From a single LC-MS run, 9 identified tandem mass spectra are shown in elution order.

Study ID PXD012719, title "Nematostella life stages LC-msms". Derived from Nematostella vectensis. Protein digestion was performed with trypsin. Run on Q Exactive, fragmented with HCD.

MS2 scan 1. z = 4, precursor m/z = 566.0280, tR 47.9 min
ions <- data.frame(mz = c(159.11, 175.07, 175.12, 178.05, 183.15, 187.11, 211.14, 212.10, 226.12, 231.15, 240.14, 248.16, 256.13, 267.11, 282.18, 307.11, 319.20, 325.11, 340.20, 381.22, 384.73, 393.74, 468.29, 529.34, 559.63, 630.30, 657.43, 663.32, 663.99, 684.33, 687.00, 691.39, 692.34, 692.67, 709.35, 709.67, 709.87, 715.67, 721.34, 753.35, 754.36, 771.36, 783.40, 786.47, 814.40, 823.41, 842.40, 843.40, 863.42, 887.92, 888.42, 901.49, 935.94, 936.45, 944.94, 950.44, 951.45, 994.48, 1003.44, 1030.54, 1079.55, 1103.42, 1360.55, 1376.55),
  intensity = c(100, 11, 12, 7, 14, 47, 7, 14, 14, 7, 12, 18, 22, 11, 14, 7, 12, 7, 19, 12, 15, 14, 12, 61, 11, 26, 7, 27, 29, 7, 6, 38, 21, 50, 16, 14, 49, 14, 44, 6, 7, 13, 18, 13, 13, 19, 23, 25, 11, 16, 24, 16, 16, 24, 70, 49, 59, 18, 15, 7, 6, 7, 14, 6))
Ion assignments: 248.16 [y(2)+ +TK], 319.20 [y(3)+ +A], 529.34 [y(5)+ +PL], 657.43 [y(6)+ +K], 786.47 [y(7)+ +E], 393.74 [y(7)++], 901.49 [y(8)+ +D], 1030.54 [y(9)+ +E], 823.41 [y(14)++], 887.92 [y(15)++ +E], 944.94 [y(16)++ +N], 630.30 [y(16)+++], 994.48 [y(17)++ +V], 663.32 [y(17)+++], 692.34 [y(18)+++ +S], 721.34 [y(19)+++ +S], 187.11 [b(2)+ +VS], 384.73 [y(7)-H2O++], 771.36 [y(13)-NH3++], 814.40 [y(14)-H2O++], 935.94 [y(16)-H2O++], 936.45 [y(16)-NH3++], 256.13 [b(3)-H2O+], 842.40 [b(8)-NH3+], 159.11 [a(2)+], 175.07 [int SS], 183.15 [int PL-CO], 211.14 [int PL], 282.18 [int PLA], 692.67 [y(18)+++ isotope], 843.40 [b(8)-NH3+ isotope], 888.42 [y(15)++ isotope]
Leading candidate: VSSVNESRQDEEDEKPLATK - 99%
Modifications: none | Error: +0.4 ppm | Backbone bonds with an ion: 13 of 19

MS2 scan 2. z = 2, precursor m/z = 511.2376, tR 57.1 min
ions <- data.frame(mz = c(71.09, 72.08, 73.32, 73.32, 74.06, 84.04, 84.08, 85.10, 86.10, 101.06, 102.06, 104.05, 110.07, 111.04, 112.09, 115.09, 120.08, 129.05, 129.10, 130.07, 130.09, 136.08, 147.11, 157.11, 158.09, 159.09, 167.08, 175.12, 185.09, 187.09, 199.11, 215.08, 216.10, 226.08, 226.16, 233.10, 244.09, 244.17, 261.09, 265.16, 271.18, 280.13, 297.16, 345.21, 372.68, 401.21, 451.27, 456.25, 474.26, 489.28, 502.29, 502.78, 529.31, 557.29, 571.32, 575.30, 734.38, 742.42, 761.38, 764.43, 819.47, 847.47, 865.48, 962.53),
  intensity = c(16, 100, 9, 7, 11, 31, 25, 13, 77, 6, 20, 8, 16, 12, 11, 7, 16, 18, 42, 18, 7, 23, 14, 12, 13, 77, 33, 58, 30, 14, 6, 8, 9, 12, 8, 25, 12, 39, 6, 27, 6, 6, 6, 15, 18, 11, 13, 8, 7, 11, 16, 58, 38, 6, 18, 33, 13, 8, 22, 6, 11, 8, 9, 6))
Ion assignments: 147.11 [y(1)+ +K], 244.17 [y(2)+ +P], 345.21 [y(3)+ +T], 474.26 [y(4)+ +E], 575.30 [y(5)+ +T], 761.38 [y(6)+ +W], 261.09 [b(2)+ +EM], 129.10 [y(1)-H2O+], 130.09 [y(1)-NH3+], 226.16 [y(2)-H2O+], 456.25 [y(4)-H2O+], 557.29 [y(5)-H2O+], 372.68 [y(6)-NH3++], 102.06 [a(1)+], 233.10 [a(2)+], 74.06 [imm T], 84.04 [imm E-H2O], 84.08 [imm K-NH3], 104.05 [imm M], 159.09 [imm W]
Leading candidate: EMWTETPK - 99%
Modifications: none | Error: +2.0 ppm | Backbone bonds with an ion: 6 of 7
Likely interfering peptide: RTLAEYLR/2 at m/z 511.29, with 175.12 [y(1)+], 451.27 [y(3)+], 571.32 [b(5)+], 734.38 [b(6)+], 764.43 [y(6)+], 847.47 [b(7)+], 865.48 [y(7)+]

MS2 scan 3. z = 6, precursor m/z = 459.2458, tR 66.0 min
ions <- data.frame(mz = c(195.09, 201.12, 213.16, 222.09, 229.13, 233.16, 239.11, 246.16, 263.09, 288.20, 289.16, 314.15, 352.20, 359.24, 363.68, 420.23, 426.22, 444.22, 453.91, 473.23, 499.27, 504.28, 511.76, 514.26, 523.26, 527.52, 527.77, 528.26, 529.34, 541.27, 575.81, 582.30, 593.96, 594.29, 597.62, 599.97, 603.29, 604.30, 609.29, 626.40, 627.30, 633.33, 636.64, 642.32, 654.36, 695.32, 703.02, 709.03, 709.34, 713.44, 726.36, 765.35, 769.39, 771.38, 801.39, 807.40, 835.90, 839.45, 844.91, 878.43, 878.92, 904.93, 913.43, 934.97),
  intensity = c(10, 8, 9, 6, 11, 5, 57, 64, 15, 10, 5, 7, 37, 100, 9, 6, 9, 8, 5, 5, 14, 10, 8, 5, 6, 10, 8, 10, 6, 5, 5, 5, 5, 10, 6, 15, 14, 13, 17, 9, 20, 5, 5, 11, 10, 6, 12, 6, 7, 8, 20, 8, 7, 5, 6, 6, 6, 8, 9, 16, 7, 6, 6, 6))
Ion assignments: 246.16 [y(2)+ +AR], 359.24 [y(3)+ +I], 529.34 [y(5)+ +AV], 626.40 [y(6)+ +P], 713.44 [y(7)+ +S], 239.11 [b(2)+ +TH], 352.20 [b(3)+ +I], 499.27 [b(4)+ +F], 771.38 [b(7)+ +TGN], 695.32 [b(12)++], 801.39 [b(14)++ +IV], 844.91 [b(15)++ +S], 913.43 [b(16)++ +H], 609.29 [b(16)+++], 642.32 [b(17)+++ +V], 709.03 [b(19)+++ +IS], 229.13 [y(2)-NH3+], 582.30 [b(5)-H2O+], 835.90 [b(15)-H2O++], 904.93 [b(16)-NH3++], 201.12 [int IS], 213.16 [int IV]
Leading candidate: THIFTGNTDQHHIVSHVISPAVIAR - 99%
Modifications: none | Error: -3.7 ppm | Backbone bonds with an ion: 14 of 24

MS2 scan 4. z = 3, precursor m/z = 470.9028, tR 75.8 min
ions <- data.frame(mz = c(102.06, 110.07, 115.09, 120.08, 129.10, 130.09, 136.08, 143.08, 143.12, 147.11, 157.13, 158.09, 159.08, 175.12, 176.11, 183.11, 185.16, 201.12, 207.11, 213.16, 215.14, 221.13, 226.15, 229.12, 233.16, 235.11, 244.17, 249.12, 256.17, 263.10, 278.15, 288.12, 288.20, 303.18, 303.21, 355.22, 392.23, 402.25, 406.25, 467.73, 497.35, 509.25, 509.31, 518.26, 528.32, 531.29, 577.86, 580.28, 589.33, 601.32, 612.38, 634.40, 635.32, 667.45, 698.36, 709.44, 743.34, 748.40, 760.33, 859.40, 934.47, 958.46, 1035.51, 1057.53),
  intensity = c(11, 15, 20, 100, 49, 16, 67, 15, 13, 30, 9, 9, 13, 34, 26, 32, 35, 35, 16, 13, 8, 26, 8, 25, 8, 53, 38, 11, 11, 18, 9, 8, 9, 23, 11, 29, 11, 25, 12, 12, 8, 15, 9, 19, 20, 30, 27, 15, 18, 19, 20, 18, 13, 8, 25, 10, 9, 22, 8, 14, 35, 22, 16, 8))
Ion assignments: 147.11 [y(1)+ +K], 278.15 [y(2)+ +M], 406.25 [y(3)+ +K], 635.32 [y(5)+ +ND], 748.40 [y(6)+ +L], 934.47 [y(8)+ +GE], 467.73 [y(8)++], 1035.51 [y(9)+ +T], 518.26 [y(9)++], 229.12 [b(2)+ +LD], 129.10 [y(1)-H2O+], 130.09 [y(1)-NH3+], 201.12 [a(2)+], 288.12 [int TGE], 102.06 [imm E], 120.08 [imm F]
Leading candidate: LDFTGELNDKMK - 99%
Modifications: none | Error: +0.4 ppm | Backbone bonds with an ion: 8 of 11

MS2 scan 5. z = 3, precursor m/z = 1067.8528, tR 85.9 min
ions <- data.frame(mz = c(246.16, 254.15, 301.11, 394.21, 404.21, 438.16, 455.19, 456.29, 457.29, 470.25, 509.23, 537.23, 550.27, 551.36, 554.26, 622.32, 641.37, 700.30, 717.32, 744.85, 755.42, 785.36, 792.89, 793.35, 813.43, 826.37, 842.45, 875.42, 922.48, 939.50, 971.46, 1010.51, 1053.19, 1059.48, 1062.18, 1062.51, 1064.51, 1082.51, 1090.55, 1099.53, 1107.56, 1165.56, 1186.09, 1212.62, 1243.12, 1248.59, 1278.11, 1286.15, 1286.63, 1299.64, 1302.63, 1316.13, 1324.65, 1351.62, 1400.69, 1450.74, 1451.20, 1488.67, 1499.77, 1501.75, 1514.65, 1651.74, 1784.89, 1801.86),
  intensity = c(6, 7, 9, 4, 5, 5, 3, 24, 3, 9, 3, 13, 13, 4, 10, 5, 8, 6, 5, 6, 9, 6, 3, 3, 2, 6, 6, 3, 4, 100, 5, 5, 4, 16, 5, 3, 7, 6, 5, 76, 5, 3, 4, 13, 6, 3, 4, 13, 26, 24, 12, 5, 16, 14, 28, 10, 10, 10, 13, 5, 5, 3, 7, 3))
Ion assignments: 246.16 [y(2)+ +AR], 456.29 [y(4)+ +PI], 641.37 [y(6)+ +GQ], 755.42 [y(7)+ +N], 842.45 [y(8)+ +S], 939.50 [y(9)+ +P], 470.25 [y(9)++], 1099.53 [y(10)+ +C[Carbamidomethyl]], 550.27 [y(10)++], 1212.62 [y(11)+ +I], 1299.64 [y(12)+ +S], 1400.69 [y(13)+ +T], 1499.77 [y(14)+ +V], 1784.89 [y(17)+ +GEV], 1186.09 [y(23)++], 1243.12 [y(24)++ +N], 1324.65 [y(25)++ +Y], 301.11 [b(3)+ +ADN], 455.19 [b(5)+ +PG], 554.26 [b(6)+ +V], 717.32 [b(7)+ +Y], 1801.86 [b(18)+], 922.48 [y(9)-NH3+], 1082.51 [y(10)-NH3+], 1316.13 [y(25)-NH3++], 438.16 [b(5)-NH3+], 537.23 [b(6)-NH3+], 700.30 [b(7)-NH3+], 793.35 [b(16)-H2O++], 1062.18 [p-NH3+++], 254.15 [int PGV]
Leading candidate: ADNPGVYNGTWGGKGEVVTSIC[Carbamidomethyl]PSNGQPIAR - 99%
Modifications: carbamidomethylation on C22 | Error: +1.8 ppm | Backbone bonds with an ion: 17 of 30

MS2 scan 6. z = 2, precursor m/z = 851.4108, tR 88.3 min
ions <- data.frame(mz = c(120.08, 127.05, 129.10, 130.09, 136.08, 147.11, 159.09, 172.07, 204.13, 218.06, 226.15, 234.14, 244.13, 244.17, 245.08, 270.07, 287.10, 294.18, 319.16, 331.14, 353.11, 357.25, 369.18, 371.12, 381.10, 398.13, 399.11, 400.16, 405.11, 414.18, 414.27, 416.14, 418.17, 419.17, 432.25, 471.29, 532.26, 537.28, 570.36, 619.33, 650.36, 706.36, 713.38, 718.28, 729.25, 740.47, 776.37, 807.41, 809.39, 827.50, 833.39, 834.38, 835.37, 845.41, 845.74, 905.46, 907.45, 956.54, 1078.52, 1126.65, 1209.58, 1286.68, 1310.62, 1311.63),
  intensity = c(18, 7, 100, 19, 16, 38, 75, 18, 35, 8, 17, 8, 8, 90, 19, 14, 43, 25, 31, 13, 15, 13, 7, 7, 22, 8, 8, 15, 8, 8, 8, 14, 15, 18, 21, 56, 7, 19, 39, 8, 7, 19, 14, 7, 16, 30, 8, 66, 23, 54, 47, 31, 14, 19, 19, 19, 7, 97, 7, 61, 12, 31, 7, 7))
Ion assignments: 147.11 [y(1)+ +K], 244.17 [y(2)+ +P], 357.25 [y(3)+ +L], 414.27 [y(4)+ +G], 471.29 [y(5)+ +G], 570.36 [y(6)+ +V], 740.47 [y(8)+ +GI], 827.50 [y(9)+ +S], 956.54 [y(10)+ +E], 1126.65 [y(12)+ +GI], 1286.68 [y(13)+ +C[Carbamidomethyl]], 172.07 [b(2)+ +GN], 287.10 [b(3)+ +D], 416.14 [b(4)+ +E], 129.10 [y(1)-H2O+], 130.09 [y(1)-NH3+], 226.15 [y(2)-H2O+], 270.07 [b(3)-NH3+], 398.13 [b(4)-H2O+], 399.11 [b(4)-NH3+], 729.25 [b(7)-NH3+], 218.06 [int C[Carbamidomethyl]G], 245.08 [int DE], 331.14 [int C[Carbamidomethyl]GI], 405.11 [int DEC[Carbamidomethyl]]
Leading candidate: GNDEC[Carbamidomethyl]GIESGIVGGLPK - 99%
Modifications: carbamidomethylation on C5 | Error: +1.8 ppm | Backbone bonds with an ion: 13 of 16

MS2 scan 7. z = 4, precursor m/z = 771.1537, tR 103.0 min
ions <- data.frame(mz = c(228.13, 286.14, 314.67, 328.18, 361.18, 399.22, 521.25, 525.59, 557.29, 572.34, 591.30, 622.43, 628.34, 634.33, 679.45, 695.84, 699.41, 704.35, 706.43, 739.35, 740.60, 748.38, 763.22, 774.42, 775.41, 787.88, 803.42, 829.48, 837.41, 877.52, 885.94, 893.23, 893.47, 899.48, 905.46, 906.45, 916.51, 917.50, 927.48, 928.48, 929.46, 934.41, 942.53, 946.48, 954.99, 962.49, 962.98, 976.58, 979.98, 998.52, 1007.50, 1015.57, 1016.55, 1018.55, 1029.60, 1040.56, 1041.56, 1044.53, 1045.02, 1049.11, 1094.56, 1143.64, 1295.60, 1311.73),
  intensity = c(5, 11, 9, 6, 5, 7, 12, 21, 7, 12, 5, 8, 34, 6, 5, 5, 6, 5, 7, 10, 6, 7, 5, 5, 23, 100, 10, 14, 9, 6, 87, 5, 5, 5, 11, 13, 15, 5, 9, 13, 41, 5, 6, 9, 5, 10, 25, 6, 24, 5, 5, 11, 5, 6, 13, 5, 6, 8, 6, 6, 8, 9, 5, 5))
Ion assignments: 557.29 [y(5)+], 695.84 [y(12)++], 739.35 [y(13)++ +S], 787.88 [y(14)++ +P], 525.59 [y(14)+++], 837.41 [y(15)++ +V], 885.94 [y(16)++ +P], 929.46 [y(17)++ +S], 979.98 [y(18)++ +T], 928.48 [y(26)+++], 622.43 [b(6)+], 679.45 [b(7)+ +G], 976.58 [b(10)+ +PEA], 1311.73 [b(13)+ +FTS], 1018.55 [b(20)-H2O++], 286.14 [int TSP]
Leading candidate: GLKPLLGPEAFTSPVPSQSFMSPRPPMGR - 90%
Modifications: none | Error: -2.7 ppm | Backbone bonds with an ion: 12 of 28
Likely interfering peptide: KDLYANTVLSGGSTMFPGIADR/3 at m/z 771.72, with 361.18 [y(3)+], 628.34 [y(6)+], 775.41 [y(7)+], 906.45 [y(8)+], 1007.50 [y(9)+], 1295.60 [y(13)+]

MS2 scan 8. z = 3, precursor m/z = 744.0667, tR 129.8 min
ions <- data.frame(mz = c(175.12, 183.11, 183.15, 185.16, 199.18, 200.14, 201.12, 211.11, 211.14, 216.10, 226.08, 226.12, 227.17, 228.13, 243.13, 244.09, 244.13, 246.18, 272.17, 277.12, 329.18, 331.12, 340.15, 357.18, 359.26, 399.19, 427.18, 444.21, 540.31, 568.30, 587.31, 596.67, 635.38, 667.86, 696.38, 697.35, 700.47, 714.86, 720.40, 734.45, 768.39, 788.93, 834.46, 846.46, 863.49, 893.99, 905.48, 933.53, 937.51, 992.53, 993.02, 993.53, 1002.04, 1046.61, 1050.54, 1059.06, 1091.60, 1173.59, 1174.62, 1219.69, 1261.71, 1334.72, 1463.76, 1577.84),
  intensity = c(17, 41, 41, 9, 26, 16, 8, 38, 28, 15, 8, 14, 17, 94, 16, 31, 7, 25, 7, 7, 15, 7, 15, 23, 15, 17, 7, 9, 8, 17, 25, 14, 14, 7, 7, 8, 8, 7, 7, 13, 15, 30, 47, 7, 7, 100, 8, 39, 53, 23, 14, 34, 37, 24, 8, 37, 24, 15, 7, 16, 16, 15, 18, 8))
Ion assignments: 246.18 [y(2)+ +VK], 359.26 [y(3)+ +L], 635.38 [y(5)+ +FE], 734.45 [y(6)+ +V], 863.49 [y(7)+ +E], 992.53 [y(8)+ +E], 1091.60 [y(9)+ +V], 1219.69 [y(10)+ +K], 1334.72 [y(11)+ +D], 667.86 [y(11)++], 1463.76 [y(12)+ +E], 788.93 [y(13)++ +L], 893.99 [y(15)++ +PI], 937.51 [y(16)++ +S], 1002.04 [y(17)++ +E], 1059.06 [y(18)++ +N], 228.13 [b(2)+ +LN], 357.18 [b(3)+ +E], 444.21 [b(4)+ +S], 993.02 [b(17)++], 846.46 [y(7)-NH3+], 993.53 [y(17)-NH3++], 1050.54 [y(18)-NH3++], 211.11 [b(2)-NH3+], 340.15 [b(3)-NH3+], 427.18 [b(4)-NH3+], 200.14 [a(2)+], 329.18 [a(3)+], 183.15 [int PI-CO], 199.18 [int IL-CO], 211.14 [int PI], 216.10 [int NE-CO], 226.08 [int NE-H2O], 227.17 [int IL], 243.13 [int LE], 244.09 [int NE], 244.13 [int DK], 277.12 [int FE], 331.12 [int NES], 568.30 [int PILED]
Leading candidate: LNESPILEDKVEEVFELVK - 99%
Modifications: none | Error: +0.1 ppm | Backbone bonds with an ion: 15 of 18

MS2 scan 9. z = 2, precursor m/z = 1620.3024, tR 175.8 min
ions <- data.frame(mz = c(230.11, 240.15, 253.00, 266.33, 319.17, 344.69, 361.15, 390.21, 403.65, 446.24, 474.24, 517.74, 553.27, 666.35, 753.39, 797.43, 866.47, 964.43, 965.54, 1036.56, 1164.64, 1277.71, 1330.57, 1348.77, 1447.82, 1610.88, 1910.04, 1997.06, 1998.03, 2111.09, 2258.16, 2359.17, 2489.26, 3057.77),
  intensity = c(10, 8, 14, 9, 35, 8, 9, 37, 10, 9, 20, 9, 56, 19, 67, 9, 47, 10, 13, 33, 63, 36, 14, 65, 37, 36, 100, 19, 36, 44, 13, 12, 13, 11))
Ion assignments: 319.17 [y(3)+ +SGR], 390.21 [y(4)+ +A], 553.27 [y(5)+ +Y], 666.35 [y(6)+ +L], 753.39 [y(7)+ +S], 866.47 [y(8)+ +L], 965.54 [y(9)+ +V], 1036.56 [y(10)+ +A], 1164.64 [y(11)+ +Q], 1277.71 [y(12)+ +I], 1348.77 [y(13)+ +A], 1447.82 [y(14)+ +V], 1610.88 [y(15)+ +Y], 1910.04 [y(18)+ +PAM], 1997.06 [y(19)+ +S], 2111.09 [y(20)+ +N], 2258.16 [y(21)+ +F], 2359.17 [y(22)+ +T], 361.15 [b(3)+ +MTQ], 474.24 [b(4)+ +I], 1330.57 [b(11)+], 797.43 [y(15)-NH3++], 964.43 [b(8)-H2O+], 446.24 [a(4)+], 230.11 [int TQ]
Leading candidate: MTQIMFETFNSPAMYVAIQAVLSLYASGR - 99%
Modifications: none | Error: +1.2 ppm | Backbone bonds with an ion: 20 of 28